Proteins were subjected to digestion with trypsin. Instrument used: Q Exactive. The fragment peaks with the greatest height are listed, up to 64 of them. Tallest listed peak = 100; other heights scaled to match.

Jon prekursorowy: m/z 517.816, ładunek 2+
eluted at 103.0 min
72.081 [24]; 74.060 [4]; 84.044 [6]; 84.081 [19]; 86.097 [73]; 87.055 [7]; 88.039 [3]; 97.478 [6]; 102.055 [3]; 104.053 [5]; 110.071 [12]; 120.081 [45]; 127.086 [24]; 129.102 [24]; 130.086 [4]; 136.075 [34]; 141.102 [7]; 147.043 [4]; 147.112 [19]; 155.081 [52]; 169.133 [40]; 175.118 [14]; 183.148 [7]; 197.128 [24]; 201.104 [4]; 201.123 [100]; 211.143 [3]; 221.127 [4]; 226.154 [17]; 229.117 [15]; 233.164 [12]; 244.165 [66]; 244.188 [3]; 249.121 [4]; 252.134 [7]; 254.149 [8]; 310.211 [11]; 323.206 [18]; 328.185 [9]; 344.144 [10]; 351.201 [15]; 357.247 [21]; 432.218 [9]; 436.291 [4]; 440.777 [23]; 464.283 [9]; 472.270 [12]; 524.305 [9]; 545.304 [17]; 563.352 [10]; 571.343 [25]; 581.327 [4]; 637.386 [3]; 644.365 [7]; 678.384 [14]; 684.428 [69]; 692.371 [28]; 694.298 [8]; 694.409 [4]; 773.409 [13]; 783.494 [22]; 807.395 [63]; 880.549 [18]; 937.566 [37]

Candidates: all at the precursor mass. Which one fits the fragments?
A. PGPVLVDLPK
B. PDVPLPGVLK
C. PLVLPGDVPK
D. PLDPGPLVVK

Answer: A (PGPVLVDLPK). Ion matches (b and y): 16 for A, 2 for B, 5 for C and 3 for D.

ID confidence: 99%
Peak identities: immonium V at 72.081 | immonium K-17 at 84.081 | immonium L/I at 86.097 | immonium D at 88.039 | a2 at 127.086 | y1-18 at 129.102 | y1-17 at 130.086 | y1 at 147.112 | b2 at 155.081 | int PV-28 at 169.133 | int LP-28 at 183.148 | int PV at 197.128 | int DL-28 at 201.123 | int LP at 211.143 | y2-18 at 226.154 | int DL at 229.117 | y2 at 244.165 | b3 at 252.134 | int GPV at 254.149 | int PVL at 310.211 | a4 at 323.206 | int LVD at 328.185 | b4 at 351.201 | y3 at 357.247 | a5 at 436.291 | y8^2 at 440.777 | b5 at 464.283 | y4 at 472.270 | int PVLVD at 524.305 | b6 at 563.352 | y5 at 571.343 | int PVLVDL at 637.386 | b7 at 678.384 | y6 at 684.428 | y7 at 783.494 | y8 at 880.549 | y9 at 937.566